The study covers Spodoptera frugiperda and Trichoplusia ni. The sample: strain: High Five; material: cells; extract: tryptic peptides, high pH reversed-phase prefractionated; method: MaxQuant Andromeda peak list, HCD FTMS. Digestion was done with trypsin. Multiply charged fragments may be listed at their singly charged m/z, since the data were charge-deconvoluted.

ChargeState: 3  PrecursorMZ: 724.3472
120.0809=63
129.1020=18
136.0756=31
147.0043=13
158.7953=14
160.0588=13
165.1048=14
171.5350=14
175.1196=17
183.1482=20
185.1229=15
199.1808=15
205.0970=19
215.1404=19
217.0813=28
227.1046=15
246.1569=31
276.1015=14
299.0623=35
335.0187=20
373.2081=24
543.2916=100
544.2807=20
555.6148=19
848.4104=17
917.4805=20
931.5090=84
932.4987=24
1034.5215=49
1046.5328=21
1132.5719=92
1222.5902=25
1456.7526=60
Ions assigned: 175.1196 y1+ +R | 246.1569 y2+ +A | 543.2916 y5+ +PAE | 931.5090 y8+ +PYK | 1132.5719 y10+ +SN | 205.0970 b2+ +FG | 1456.7526 y14-CH4SO+ | 217.0813 int(SE) | 276.1015 int(GMS) | 120.0809 F immonium | 136.0756 Y immonium
Call: FGMSEVGM[Oxidation]ALSNPYKPAEAR
Conf.: 55%
Competing matches: FGM[Oxidation]SEVGMALSNPYKPAEAR [35%]
Positional isomers that this scan does not fully resolve.
Source protein: Acyl-CoA synthetase family member 3, mitochondrial (LOC113494291, A0A7E5VJJ2)
Measured neutral mass: 2170.020 Da